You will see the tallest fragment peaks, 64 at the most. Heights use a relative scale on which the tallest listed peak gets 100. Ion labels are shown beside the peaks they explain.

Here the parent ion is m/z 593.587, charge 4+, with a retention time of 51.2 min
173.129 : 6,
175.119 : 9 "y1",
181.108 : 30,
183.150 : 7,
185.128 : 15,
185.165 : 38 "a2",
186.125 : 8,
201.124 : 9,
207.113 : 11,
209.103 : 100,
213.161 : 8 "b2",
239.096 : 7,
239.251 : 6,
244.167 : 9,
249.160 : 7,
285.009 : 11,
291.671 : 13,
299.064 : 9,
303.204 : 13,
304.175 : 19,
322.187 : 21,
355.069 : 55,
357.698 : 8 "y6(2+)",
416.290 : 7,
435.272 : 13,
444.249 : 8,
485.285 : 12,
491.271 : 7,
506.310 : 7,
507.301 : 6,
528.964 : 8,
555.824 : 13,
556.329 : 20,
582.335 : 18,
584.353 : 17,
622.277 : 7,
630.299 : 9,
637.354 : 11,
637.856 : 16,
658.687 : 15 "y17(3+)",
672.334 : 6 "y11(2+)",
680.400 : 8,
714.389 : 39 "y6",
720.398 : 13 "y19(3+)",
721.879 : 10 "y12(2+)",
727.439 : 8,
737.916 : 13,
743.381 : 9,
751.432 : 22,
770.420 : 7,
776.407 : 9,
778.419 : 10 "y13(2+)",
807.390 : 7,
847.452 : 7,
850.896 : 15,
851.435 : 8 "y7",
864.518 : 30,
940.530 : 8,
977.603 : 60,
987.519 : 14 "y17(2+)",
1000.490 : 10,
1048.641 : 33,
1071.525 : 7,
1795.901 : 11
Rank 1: VIGKPAHLIVSLYEHPSINQR, 0.90
PTMs: none
Elemental formula: C108H175N31O29
Calculated monoisotopic mass: 2370.3172 Da
Share of listed intensity explained: 18%
Neutral mass: 2370.319 Da

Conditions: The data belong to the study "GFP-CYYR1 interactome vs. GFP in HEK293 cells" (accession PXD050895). The origin of the sample is Homo sapiens. Recorded for this sample: strain: HEK293; material: cell lysate; extract: GFP-Trap affinity pull-down. The proteins were cleaved with trypsin. The mass spectrometer used was Q Exactive HF-X, with HCD as the fragmentation method.